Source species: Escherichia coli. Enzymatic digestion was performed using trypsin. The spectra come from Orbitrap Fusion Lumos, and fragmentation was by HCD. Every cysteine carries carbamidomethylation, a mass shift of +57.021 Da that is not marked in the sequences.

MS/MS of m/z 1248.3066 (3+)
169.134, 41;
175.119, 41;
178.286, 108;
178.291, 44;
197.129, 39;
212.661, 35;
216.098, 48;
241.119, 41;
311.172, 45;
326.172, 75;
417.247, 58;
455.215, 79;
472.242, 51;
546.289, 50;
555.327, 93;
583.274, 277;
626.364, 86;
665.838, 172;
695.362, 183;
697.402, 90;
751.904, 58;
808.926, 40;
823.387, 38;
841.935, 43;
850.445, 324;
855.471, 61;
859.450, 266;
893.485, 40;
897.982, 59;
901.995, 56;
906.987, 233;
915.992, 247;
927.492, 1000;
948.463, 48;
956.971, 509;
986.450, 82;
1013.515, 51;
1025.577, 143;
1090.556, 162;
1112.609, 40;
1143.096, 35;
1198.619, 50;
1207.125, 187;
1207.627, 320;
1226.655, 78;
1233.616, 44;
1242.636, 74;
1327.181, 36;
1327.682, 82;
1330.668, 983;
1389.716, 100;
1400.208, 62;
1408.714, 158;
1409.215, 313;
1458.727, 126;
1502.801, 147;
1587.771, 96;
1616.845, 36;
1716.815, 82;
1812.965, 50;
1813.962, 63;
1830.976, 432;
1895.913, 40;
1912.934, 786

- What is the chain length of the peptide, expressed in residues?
  Number of residues: 35.

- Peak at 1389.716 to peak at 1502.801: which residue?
  They sit 113.085 apart, and that matches leucine or isoleucine (L/I) (residue mass 113.084).

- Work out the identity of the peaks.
  169.134 = PV-CO internal, 175.119 = y1, 197.129 = PV internal, 216.098 = NT internal, 241.119 = PE(+14.02) internal, 326.172 = PVE internal, 417.247 = y3, 455.215 = PVEE internal, 546.289 = y4, 555.327 = b6, 583.274 = PVEEQ internal, 626.364 = b7, 665.838 = y11^2, 695.362 = b15^2, 697.402 = b8, 751.904 = b16^2, 808.926 = b17^2, 850.445 = b18-H2O^2, 855.471 = b10, 859.450 = b18^2, 906.987 = b19-H2O^2, 915.992 = b19^2, 927.492 = y8, 948.463 = y16-NH3^2, 956.971 = y16^2, 1013.515 = y17^2, 1025.577 = b12, 1090.556 = y9, 1112.609 = b13, 1143.096 = b23^2, 1198.619 = b24-NH3^2, 1207.125 = b24^2, 1207.627 = b24^2 iso1, 1226.655 = b14, 1233.616 = y10, 1242.636 = precursor-NH3^3, 1327.181 = b26^2, 1327.682 = b26^2 iso1, 1330.668 = y11, 1389.716 = b15, 1400.208 = b27-NH3^2, 1408.714 = b27^2, 1409.215 = b27^2 iso1, 1458.727 = y12, 1502.801 = b16, 1587.771 = y13, 1616.845 = b17, 1716.815 = y14, 1812.965 = b19-H2O, 1813.962 = b19-NH3, 1830.976 = b19, 1895.913 = y16-NH3, 1912.934 = y16

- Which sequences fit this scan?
  1. KGGVNVAAGTGISNYINTIPVEEQPE(+14.02)YPGNLELER (strong, 90%)

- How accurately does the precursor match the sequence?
  From the calculated m/z, 1248.3023, an error of +3.5 ppm follows.

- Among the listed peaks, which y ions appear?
  y1, y3, y4, y8, y9, y10, y11, y12, y13, y14, y16 and y17.

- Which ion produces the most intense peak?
  The ion at m/z 927.492 is y8, corresponding to the last 8 residues (PGNLELER), charge 1+.